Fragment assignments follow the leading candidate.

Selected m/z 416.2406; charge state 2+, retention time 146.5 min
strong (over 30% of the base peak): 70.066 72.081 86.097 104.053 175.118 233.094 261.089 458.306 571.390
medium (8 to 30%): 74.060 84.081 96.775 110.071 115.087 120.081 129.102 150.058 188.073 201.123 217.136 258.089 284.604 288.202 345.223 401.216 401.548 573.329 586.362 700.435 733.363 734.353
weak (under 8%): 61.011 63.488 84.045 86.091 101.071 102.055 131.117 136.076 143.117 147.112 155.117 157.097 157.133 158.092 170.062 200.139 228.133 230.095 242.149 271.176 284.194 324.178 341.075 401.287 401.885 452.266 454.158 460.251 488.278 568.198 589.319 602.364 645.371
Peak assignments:
175.118  y1 +R
288.202  y2 +I
401.287  y3 +L
458.306  y4 +G
571.390  y5 +L
700.435  y6 +E
261.089  b2 +ME
158.092  y1-NH3
271.176  y2-NH3
233.094  a2
284.194  int LGL
84.045  E-H2O immonium
86.097  L/I immonium
102.055  E immonium
104.053  M immonium
Peptide: MELGLIR [near certain]
Modified residues: none
Calculated mass: 830.4684 Da
Precursor error: -2.1 ppm
Bonds covered: 6 of 6
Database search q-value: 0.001
Precursor neutral mass: 830.467 Da

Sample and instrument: Recorded for this sample: organism: Synechococcus; treatment: cyanophage infection. Enzyme used for proteolysis: trypsin. Instrument and fragmentation method: Q Exactive, HCD.